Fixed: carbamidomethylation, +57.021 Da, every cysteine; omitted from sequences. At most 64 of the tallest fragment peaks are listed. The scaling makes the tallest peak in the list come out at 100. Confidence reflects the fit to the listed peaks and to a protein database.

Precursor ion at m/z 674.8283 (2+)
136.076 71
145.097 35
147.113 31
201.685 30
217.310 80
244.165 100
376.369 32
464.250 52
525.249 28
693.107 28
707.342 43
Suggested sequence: ATQGGQVGADGYPK, high, 90%
Calculated mass: 1347.6419 Da
Precursor error: +0.1 ppm
Matched intensity: 68%
Bond coverage: 4 of 13
Protein: Uncharacterized protein (KXV57_006215, A0A229W892)
Ions assigned:
ion	m/z
imm Y	136.076
a2	145.097
y1	147.113
y2	244.165
y4	464.250
b6-H2O	525.249
y7	707.342

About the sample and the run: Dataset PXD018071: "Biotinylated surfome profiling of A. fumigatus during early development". The sample derives from Aspergillus fumigatus CEA10. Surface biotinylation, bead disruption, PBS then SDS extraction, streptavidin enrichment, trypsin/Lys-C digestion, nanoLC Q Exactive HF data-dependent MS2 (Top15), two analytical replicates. Experimental condition: strain: CEA10; extract: SDS buffer extract. Digestion: trypsin. Source instrument: Q Exactive HF.